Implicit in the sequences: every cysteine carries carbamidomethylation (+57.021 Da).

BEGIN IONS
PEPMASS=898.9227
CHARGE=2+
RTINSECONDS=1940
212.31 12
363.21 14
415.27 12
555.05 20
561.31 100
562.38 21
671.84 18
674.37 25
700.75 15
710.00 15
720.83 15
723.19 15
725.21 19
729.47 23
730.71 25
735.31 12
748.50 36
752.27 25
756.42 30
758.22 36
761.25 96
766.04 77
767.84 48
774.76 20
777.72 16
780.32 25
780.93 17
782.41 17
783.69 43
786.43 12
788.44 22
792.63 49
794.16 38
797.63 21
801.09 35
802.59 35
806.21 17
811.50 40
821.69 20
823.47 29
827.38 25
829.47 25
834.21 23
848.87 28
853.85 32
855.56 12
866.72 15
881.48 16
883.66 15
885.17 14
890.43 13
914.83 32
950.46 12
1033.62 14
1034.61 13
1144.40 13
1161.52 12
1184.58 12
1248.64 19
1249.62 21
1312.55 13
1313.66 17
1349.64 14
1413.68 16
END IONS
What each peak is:
ion	m/z
y3	363.21
y5	561.31
y5 13C	562.38
y6	674.37
b8-H2O	829.47
y8	950.46
y11	1312.55
y12	1413.68
Candidate: VGVQTSQM(ox)EM(ox)LPTDTK
Reliability: very likely
Other possibilities: -
Monoisotopic mass: 1795.8332 Da
Error: -1.3 ppm
Bonds covered: 6 of 15
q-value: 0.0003
Measured neutral mass: 1795.831 Da

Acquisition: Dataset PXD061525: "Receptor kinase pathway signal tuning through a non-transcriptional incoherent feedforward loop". Taxon: Arabidopsis thaliana. Proteins were proteolysed with trypsin. These spectra were measured on Orbitrap Fusion. MS2 resolution: low (0.5 m/z tolerance).